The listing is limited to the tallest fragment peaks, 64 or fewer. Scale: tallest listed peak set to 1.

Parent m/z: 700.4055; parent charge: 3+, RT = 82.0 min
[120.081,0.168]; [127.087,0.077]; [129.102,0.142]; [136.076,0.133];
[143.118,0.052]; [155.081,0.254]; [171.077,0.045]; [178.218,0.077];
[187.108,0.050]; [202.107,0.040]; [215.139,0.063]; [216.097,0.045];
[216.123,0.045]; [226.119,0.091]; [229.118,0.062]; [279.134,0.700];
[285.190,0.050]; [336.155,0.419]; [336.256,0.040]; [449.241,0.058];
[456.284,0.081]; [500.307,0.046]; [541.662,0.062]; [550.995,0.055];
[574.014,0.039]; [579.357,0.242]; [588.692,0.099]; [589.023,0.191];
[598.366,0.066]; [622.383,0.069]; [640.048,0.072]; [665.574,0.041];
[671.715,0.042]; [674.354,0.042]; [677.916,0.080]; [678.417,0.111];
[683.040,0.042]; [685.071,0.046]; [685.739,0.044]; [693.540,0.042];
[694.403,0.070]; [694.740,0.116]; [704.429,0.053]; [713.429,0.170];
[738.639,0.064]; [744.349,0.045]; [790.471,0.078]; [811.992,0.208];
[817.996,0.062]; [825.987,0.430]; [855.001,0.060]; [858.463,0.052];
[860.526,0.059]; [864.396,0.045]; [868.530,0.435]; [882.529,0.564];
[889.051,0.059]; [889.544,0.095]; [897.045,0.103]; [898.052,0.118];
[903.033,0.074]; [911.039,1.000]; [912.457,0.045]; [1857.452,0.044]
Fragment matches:
279.13: y2 +PY
336.16: y3 +G
449.24: y4 +I
674.35: y7 +PGA
677.92: b12++
713.43: b13++ +A
790.47: b15++ +PG
825.99: b16++ +A
882.53: b17++ +I
911.04: b18++ +G
704.43: b13-H2O++
694.40: parent-H2O+++
127.09: internal PG-CO
155.08: internal PG
226.12: internal APG
136.08: immonium Y
678.42: b12++ isotope
694.74: parent-H2O+++ isotope
Call: (ac)-SSLIRRVISTAKAPGAIGPY (90%)
Calculated mass: 2098.1899 Da; Backbone bonds with an ion: 6 of 19; From protein: 2-iminobutanoate/2-iminopropanoate deaminase (RIDA, P52758); Location: 2-21; Protein's organism: Homo sapiens; Neutral mass: 2098.195 Da; Stretches of unproven order: S1-K12, P14-G15, P19-Y20

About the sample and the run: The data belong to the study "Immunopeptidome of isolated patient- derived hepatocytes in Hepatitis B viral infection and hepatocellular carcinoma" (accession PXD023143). Sample source (organism): Homo sapiens. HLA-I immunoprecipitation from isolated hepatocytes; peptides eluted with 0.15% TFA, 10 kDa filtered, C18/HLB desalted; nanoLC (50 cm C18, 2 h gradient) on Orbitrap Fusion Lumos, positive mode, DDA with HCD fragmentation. Sample details: extract: HLA-I bound peptides (immunoprecipitation). The analysis was done without digesting the sample with a protease. The peptide ions were fragmented by HCD; the mass spectrometer was Orbitrap Fusion Lumos.